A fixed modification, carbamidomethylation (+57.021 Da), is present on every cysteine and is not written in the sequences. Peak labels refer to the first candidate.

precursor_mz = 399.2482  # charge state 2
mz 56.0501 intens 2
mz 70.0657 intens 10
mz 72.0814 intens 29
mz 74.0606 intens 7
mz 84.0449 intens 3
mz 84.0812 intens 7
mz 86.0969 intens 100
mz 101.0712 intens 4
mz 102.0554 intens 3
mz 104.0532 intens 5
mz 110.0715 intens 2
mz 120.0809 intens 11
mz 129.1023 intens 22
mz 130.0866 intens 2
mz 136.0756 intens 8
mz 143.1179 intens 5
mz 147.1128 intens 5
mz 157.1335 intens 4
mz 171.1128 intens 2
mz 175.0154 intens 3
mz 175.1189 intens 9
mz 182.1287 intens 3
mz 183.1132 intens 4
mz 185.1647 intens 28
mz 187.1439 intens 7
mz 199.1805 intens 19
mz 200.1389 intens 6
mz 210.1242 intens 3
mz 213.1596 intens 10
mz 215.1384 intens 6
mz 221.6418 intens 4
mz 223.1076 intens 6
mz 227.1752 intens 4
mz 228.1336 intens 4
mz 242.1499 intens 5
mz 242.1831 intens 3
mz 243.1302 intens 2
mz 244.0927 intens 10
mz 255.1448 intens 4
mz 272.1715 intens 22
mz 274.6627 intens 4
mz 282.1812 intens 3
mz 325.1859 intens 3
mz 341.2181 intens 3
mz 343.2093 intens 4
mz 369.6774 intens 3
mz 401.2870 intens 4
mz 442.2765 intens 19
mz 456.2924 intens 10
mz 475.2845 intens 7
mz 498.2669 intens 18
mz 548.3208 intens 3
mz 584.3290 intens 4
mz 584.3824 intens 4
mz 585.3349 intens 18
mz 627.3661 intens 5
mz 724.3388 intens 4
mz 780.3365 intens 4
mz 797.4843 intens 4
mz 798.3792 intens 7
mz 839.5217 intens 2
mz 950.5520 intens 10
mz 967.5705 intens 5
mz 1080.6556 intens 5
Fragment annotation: {"y1": 175.1189, "y2": 272.1715, "y3": 343.2093, "y4": 456.2924, "y5": 585.3349, "b2": 213.1596, "y2-NH3": 255.1448, "a2": 185.1647, "prec": 797.4843, "internal LAP": 282.1812, "P immonium": 70.0657, "V immonium": 72.0814, "E-H2O immonium": 84.0449, "L/I immonium": 86.0969, "E immonium": 102.0554}
Best hit: VLELAPR (high)
PTMs: none
Molecular formula: C36H64N10O10
Calculated monoisotopic mass: 796.4807 Da
Mass error: +1.5 ppm
Matched intensity: 47%
Backbone bonds with an ion: 5 of 6
Residues whose order the peaks leave open: V1-L2

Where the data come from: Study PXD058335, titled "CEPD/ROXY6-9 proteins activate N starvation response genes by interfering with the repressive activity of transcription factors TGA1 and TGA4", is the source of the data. The material is from Arabidopsis thaliana. Protein digestion was performed with trypsin. The instrument was Q Exactive HF. Note that fragments of known charge are reported as if singly charged.